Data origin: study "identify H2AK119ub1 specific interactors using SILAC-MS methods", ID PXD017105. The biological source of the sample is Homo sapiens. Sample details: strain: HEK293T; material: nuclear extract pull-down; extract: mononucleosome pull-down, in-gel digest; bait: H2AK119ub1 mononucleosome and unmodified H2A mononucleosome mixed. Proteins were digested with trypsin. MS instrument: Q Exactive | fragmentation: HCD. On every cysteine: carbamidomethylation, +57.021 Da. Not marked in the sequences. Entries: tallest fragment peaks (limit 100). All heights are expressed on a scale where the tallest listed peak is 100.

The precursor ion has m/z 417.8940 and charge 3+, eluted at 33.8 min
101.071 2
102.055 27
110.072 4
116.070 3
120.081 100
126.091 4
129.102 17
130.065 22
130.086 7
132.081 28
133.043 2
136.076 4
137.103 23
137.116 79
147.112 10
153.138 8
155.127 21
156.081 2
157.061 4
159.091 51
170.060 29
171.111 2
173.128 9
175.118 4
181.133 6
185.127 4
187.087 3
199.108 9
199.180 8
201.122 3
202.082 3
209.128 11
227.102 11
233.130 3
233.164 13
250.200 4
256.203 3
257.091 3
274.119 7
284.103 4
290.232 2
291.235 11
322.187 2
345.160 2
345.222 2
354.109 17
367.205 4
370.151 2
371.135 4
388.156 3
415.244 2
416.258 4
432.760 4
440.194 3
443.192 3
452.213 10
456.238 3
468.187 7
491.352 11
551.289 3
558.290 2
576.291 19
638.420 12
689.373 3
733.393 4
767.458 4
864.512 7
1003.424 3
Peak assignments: [(155.127, "y1 +K[+8.0142]"), (291.235, "y2 +K[+8.0142]"), (491.352, "y4 +SL"), (638.420, "y5 +F"), (767.458, "y6 +E"), (864.512, "y7 +P"), (432.760, "y7 2+"), (274.119, "b2 +WS"), (388.156, "b3 +N"), (137.116, "y1-H2O"), (370.151, "b3-H2O"), (371.135, "b3-NH3"), (468.187, "b4-NH3"), (102.055, "E immonium"), (120.081, "F immonium"), (159.091, "W immonium")]
ID: WSNPEFSLK[+8.0142]K[+8.0142]
Posterior probability: 99%
Modified residues: a heavy SILAC label on K9 and a heavy SILAC label on K10
Theoretical neutral mass: 1250.6630 Da
Mass error: -2.3 ppm
Explained intensity: 49%
Bond coverage: 7 of 9
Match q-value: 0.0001
Source protein: ATPase family AAA domain-containing protein 5 (ATAD5, Q96QE3)
Position in protein: 953-962
Neutral mass: 1250.660 Da
Residues the ladder does not order: W1-S2, S7-L8